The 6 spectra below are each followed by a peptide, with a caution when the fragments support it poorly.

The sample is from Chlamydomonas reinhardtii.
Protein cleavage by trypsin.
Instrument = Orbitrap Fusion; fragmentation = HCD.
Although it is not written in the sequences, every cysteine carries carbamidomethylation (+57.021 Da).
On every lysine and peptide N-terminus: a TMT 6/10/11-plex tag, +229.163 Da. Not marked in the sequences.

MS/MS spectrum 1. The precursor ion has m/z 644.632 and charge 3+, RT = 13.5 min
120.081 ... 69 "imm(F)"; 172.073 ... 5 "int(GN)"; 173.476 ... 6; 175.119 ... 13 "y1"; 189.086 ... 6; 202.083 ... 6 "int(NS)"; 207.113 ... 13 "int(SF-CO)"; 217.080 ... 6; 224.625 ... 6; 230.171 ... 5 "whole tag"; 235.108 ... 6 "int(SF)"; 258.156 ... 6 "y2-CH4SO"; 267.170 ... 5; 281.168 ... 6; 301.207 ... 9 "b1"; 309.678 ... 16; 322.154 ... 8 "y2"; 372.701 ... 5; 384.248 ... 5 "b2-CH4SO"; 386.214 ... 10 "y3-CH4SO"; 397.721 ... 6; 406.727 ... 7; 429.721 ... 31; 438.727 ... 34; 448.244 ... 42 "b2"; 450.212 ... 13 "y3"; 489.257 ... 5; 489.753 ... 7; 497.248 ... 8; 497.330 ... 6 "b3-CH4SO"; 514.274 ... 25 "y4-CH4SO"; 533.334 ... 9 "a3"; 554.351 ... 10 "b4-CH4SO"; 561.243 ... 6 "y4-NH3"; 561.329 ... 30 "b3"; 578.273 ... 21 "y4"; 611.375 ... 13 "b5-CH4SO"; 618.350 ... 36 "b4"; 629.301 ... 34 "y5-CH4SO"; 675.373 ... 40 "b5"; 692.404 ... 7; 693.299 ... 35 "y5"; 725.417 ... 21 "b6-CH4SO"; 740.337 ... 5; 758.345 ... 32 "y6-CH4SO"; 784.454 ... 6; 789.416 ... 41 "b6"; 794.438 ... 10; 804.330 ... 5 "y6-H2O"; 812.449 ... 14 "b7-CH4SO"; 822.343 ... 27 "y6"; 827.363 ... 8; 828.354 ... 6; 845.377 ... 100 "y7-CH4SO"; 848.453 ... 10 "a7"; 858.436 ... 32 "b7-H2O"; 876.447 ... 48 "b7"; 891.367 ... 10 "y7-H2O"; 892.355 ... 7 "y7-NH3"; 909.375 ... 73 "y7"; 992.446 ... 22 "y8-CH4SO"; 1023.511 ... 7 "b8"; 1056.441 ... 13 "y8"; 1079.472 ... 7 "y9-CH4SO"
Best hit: AM(+15.99)LGGNSFSEDQQM(+15.99)R
Estimated confidence: 99%

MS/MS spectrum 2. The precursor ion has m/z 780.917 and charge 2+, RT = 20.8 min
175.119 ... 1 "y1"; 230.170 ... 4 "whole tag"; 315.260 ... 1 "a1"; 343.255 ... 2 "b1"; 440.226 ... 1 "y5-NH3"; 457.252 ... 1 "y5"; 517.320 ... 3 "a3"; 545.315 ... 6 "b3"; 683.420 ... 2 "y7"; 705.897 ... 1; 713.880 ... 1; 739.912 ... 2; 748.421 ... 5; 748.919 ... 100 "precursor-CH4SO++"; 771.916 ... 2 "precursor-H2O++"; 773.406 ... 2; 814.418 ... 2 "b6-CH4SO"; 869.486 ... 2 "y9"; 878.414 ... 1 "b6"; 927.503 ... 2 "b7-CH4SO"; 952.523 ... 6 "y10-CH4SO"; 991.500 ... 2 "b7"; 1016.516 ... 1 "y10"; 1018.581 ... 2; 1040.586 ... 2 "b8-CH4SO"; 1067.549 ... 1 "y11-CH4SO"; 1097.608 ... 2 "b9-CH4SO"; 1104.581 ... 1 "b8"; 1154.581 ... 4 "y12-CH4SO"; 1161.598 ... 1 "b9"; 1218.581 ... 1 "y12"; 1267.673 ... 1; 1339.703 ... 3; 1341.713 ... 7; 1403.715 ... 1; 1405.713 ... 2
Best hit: LSDM(+15.99)GELLGPAGR
Estimated confidence: 99%

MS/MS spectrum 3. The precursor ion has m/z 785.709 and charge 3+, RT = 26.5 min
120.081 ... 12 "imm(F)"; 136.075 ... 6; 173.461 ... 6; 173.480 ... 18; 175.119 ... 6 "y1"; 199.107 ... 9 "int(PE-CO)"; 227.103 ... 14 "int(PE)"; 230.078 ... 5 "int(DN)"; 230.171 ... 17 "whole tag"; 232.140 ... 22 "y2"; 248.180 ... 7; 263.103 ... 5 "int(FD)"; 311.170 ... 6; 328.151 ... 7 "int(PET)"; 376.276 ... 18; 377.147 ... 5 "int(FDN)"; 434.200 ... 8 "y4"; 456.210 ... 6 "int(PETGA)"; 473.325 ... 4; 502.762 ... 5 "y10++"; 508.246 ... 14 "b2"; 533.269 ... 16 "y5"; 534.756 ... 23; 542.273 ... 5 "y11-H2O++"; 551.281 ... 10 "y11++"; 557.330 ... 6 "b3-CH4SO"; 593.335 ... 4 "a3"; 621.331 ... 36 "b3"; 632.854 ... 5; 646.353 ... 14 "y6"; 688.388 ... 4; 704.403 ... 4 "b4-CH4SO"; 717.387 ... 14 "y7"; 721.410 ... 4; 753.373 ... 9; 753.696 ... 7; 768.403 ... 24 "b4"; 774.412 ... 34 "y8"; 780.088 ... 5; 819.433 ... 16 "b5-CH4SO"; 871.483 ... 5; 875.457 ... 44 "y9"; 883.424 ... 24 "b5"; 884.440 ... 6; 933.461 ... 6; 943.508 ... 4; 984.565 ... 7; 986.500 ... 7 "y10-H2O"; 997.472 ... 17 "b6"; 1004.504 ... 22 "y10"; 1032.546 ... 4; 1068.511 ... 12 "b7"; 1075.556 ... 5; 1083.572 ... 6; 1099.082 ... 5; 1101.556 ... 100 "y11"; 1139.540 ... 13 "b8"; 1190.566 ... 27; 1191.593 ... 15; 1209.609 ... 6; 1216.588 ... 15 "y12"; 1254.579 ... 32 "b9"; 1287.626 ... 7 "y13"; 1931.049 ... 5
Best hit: MM(+15.99)LFDNAADPETGAIVSDGR
Estimated confidence: 55%
Also possible: M(+15.99)MLFDNAADPETGAIVSDGR (45%)
Localization is not certain.

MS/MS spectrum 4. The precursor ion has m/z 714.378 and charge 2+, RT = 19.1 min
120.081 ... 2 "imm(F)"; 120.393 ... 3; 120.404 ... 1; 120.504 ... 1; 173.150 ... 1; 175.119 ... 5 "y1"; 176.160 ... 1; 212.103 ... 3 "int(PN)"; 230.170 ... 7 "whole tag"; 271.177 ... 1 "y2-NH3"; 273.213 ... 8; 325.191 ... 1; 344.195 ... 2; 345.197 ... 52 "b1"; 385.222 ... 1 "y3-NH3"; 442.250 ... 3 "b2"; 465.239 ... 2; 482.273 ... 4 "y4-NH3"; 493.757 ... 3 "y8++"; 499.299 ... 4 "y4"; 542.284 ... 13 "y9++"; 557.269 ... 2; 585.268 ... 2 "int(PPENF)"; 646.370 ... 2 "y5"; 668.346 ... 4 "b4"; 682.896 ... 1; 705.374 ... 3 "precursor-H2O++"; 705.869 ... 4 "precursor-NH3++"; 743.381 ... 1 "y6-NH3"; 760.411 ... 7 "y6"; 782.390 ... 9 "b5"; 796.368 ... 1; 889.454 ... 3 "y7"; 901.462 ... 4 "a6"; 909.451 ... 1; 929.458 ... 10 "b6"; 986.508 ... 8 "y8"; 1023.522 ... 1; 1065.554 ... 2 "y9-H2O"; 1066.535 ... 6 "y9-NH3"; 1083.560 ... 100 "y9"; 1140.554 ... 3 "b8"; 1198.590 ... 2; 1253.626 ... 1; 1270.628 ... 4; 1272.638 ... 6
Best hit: DPPENFPNIR
Estimated confidence: 99%

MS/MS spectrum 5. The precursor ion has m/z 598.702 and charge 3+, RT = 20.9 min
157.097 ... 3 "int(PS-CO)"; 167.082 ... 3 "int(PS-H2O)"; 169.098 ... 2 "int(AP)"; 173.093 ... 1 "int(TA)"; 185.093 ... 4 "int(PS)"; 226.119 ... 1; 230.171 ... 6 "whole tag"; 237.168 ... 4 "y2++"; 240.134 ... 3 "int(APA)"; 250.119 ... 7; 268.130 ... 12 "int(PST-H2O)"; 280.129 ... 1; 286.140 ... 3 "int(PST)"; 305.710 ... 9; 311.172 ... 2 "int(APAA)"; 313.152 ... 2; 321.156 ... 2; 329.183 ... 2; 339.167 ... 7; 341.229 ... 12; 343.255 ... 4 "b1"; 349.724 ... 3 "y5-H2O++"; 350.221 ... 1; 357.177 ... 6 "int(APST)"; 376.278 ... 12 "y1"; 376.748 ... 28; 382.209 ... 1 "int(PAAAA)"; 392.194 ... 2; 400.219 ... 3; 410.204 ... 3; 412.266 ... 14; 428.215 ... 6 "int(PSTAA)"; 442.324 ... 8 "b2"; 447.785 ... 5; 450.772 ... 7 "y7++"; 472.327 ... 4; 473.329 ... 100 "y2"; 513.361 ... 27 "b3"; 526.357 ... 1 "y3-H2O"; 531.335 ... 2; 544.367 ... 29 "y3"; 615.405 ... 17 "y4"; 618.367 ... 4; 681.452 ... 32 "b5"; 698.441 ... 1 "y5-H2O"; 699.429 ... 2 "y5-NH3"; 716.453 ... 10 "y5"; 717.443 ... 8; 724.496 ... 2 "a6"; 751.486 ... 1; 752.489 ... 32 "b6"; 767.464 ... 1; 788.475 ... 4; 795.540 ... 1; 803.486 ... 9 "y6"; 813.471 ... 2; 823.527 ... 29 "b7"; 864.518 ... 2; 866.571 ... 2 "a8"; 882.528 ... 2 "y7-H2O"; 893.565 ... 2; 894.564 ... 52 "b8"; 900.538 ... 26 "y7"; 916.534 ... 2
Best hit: LVAPAAAAPSTAAPK
Estimated confidence: 99%

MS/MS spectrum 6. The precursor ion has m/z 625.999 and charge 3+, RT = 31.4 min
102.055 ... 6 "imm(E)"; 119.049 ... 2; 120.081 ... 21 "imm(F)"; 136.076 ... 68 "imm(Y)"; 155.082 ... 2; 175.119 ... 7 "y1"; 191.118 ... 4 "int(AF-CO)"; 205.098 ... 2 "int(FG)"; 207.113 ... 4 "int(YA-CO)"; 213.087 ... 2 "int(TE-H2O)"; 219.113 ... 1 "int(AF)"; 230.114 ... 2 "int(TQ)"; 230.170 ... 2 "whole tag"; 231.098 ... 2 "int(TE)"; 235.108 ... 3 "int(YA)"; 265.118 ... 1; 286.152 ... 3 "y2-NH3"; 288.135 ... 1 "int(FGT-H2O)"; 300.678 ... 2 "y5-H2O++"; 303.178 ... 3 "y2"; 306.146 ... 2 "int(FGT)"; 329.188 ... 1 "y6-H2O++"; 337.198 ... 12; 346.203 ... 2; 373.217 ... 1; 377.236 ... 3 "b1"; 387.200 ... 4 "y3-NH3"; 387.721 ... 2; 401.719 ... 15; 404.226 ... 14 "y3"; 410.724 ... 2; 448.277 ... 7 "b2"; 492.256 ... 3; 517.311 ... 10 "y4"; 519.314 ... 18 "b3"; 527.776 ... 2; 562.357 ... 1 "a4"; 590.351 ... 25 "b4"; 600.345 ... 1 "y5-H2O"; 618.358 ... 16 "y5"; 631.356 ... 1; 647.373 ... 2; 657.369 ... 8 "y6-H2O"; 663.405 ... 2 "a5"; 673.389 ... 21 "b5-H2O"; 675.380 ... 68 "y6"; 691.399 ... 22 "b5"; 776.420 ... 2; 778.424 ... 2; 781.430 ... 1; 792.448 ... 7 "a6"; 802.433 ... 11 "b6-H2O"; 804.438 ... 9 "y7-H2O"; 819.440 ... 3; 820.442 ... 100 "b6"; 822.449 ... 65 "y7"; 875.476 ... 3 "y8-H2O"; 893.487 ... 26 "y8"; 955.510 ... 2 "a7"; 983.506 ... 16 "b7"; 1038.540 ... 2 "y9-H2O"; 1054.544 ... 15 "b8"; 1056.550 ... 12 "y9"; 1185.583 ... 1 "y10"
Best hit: FAAATEYAFGTITQR
Estimated confidence: 99%